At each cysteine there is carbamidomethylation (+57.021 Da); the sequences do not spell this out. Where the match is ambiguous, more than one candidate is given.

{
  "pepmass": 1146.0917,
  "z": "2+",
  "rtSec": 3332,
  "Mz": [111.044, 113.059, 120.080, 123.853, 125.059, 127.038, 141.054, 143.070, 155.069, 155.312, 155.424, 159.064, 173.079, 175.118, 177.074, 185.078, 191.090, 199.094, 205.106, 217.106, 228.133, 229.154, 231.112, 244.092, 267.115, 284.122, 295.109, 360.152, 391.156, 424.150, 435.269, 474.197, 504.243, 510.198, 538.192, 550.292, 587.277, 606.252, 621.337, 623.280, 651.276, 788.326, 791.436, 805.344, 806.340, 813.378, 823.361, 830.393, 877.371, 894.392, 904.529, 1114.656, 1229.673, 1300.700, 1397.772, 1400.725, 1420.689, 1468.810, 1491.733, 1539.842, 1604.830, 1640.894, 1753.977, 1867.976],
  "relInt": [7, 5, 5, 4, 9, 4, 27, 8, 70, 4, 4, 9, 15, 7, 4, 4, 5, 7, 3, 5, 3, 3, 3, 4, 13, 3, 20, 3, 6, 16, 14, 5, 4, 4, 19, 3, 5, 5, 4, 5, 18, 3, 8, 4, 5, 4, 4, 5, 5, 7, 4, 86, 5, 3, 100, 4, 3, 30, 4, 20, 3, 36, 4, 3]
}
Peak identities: 120.080: imm F | 175.118: y1+ | 228.133: int(NI) | 231.112: b2-CH4SO+ | 244.092: int(EN) | 267.115: a2+ | 284.122: int(PAD) | 295.109: b2+ | 360.152: b3-CH4SO+ | 391.156: int(FEN) | 424.150: b3+ | 435.269: y3+ | 474.197: b4-CH4SO+ | 504.243: int(FENI) | 510.198: a4+ | 538.192: b4+ | 550.292: y4+ | 587.277: b5-CH4SO+ | 621.337: y5+ | 623.280: a5+ | 651.276: b5+ | 791.436: y7+ | 805.344: b7-H2O+ | 806.340: b7-NH3+ | 823.361: b7+ | 877.371: b8-NH3+ | 894.392: b8+ | 904.529: y8+ | 1114.656: y10+ | 1229.673: y11+ | 1397.772: y13+ | 1468.810: y14+ | 1539.842: y15+ | 1640.894: y16+ | 1753.977: y17+
Sequences that fit:
1. M[+15.9949]FENITAAPADPILGLADLFR: very strong
Mass error: +0.9 ppm | Share of listed intensity explained: 67% | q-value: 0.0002 | Neutral mass: 2290.169 Da | Order taken from the database: M1-F2, P9-A10, P12-I13, G15-L16, L19-F20

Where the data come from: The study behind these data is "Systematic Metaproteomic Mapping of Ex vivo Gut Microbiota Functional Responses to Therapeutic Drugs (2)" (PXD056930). Experimental condition: organism: human gut metagenome; material: feces (ex vivo cultured gut microbiota). Digestion was done with trypsin. MS2 spectra: HCD, acquired on Orbitrap Exploris 480.